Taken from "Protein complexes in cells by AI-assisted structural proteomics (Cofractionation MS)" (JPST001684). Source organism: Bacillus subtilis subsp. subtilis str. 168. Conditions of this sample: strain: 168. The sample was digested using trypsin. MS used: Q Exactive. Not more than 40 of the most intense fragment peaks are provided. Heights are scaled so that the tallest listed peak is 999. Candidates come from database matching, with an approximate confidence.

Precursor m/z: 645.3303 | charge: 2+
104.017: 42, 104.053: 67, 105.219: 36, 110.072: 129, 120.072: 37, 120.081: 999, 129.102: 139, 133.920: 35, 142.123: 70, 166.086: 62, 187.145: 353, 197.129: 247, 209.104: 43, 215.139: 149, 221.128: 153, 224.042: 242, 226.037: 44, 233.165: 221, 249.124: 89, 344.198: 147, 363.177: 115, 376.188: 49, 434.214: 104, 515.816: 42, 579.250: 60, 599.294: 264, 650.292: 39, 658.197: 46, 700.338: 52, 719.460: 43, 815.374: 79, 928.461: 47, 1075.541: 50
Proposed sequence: ITFLDTPGHAAF
How sure: confident, 99%
Mass error: +0.7 ppm; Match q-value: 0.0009; Protein match: Translation initiation factor IF-2 (infB, P17889); Residues: 268-279; Species: Bacillus subtilis; Observed mass: 1288.646 Da; Termini: one end was not made by the enzyme
Annotation: imm. H (110.072), imm. F (120.081), y1 (166.086), a2 (187.145), b2-H2O (197.129), internal HA (209.104), b2 (215.139), internal TF-CO (221.128), internal TF (249.124), b3-H2O (344.198), internal PGHA (363.177), internal FLD (376.188), internal PGHAA (434.214), y6 (599.294), y7 (700.338), y8 (815.374), y9 (928.461), y10 (1075.541)